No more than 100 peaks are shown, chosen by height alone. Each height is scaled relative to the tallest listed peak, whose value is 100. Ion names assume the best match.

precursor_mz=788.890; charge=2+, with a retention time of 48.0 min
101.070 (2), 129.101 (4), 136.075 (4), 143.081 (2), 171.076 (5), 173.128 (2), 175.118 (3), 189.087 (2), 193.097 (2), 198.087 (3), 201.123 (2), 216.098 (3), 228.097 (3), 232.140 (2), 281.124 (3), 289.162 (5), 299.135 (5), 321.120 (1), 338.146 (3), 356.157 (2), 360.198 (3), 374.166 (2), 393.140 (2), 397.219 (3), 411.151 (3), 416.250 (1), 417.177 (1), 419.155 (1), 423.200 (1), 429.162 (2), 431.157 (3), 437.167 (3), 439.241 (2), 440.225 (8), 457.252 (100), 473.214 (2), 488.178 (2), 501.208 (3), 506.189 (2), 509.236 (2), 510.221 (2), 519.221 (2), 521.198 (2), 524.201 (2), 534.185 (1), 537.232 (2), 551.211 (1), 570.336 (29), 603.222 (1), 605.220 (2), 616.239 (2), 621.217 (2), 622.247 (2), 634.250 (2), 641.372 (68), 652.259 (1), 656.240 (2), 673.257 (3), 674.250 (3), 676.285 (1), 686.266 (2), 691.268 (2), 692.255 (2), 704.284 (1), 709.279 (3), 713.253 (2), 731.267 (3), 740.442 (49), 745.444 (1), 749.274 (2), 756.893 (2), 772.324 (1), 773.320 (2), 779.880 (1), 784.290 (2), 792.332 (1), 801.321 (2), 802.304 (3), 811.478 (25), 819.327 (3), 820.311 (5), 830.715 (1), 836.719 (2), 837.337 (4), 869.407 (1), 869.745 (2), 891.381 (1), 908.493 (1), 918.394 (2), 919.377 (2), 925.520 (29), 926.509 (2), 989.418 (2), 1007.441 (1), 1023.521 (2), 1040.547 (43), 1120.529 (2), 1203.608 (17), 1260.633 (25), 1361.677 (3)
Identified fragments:
- a2, 101.070
- imm(Y), 136.075
- int. ST-H2O, 171.076
- y1, 175.118
- int. ST, 189.087
- b3-H2O, 198.087
- b3, 216.098
- y2, 232.140
- y3, 289.162
- b4-H2O, 299.135
- b5-H2O, 356.157
- y4, 360.198
- b5, 374.166
- int. YDN, 393.140
- int. TGYD, 437.167
- y5-NH3, 440.225
- y5, 457.252
- a6, 509.236
- b6-H2O, 519.221
- b6, 537.232
- y6, 570.336
- b7-H2O, 634.250
- y7, 641.372
- b7, 652.259
- y8, 740.442
- b8-NH3, 749.274
- prec-H2O++, 779.880
- y9, 811.478
- b9-H2O, 819.327
- b9-NH3, 820.311
- b9, 837.337
- y10-NH3, 908.493
- b10-H2O, 918.394
- b10-NH3, 919.377
- y10, 925.520
- b11, 1007.441
- y11-NH3, 1023.521
- y11, 1040.547
- b12, 1120.529
- y12, 1203.608
- y13, 1260.633
- y14, 1361.677
Candidate: GASTGYDNAVALPAGGR 99%
Monoisotopic mass: 1575.7641 Da | Share of listed intensity explained: 81% | Precursor neutral mass: 1575.765 Da

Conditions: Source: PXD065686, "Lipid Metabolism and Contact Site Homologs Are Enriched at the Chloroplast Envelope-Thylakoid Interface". Species sampled: Lathyrus oleraceus. Sample conditions: material: chloroplast membrane fraction; extract: sucrose gradient membrane fraction, in-gel tryptic digest. Protease: trypsin. Source instrument: Orbitrap Eclipse.